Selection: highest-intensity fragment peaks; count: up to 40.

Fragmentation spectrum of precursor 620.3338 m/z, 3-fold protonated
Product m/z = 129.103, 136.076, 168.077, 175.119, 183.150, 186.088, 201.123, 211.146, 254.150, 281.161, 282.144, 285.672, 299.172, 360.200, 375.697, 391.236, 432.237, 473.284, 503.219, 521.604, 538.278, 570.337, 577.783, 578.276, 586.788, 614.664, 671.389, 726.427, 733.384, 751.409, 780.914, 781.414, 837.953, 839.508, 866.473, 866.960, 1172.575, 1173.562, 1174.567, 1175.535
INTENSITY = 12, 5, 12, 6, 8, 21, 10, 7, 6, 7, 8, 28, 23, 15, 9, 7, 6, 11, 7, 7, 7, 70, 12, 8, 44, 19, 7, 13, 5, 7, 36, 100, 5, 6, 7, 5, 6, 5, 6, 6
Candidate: QGIPLYNPDIGVPLGQR and a sodium ion in place of a proton (+21.982 Da), position not fixed by the fragments
Est. probability: 0.90
Could also be: nothing close
Protein's organism: Methanococcus maripaludis
Peaks accounted for:
- 136.08: Y immonium
- 168.08: b(2)-H2O
- 175.12: y(1)
- 183.15: internal-IP-CO
- 186.09: b(2)
- 211.15: internal-IP
- 254.15: internal-GVP
- 281.16: b(3)-H2O
- 282.14: b(3)-NH3
- 285.67: y(5)++
- 299.17: b(3)
- 360.20: y(3)
- 473.28: y(4)
- 570.34: y(5)
- 726.43: y(7)
- 780.91: y(14)++
- 839.51: y(8)
- 1172.58: b(11)-H2O
- 1173.56: b(11)-NH3
- 1174.57: b(11)-NH3 isotope

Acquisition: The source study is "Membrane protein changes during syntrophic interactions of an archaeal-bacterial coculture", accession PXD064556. The study's record names Nitratidesulfovibrio vulgaris str. Hildenborough and Methanococcus maripaludis S2. Stationary-phase cells pelleted, washed, sonicated in Tris; 100 µg protein reduced, alkylated and trypsin-digested by protein aggregation capture; peptides analysed by EASY nanoLC1000 with Orbitrap Exploris 480 MS/MS, label-free. Sample conditions: treatment: monoculture; material: whole cells; medium: CCMA medium, anaerobic, 37 °C; time: stationary phase. The protein sample was treated with trypsin for digestion. Acquisition: HCD on Orbitrap Exploris 480.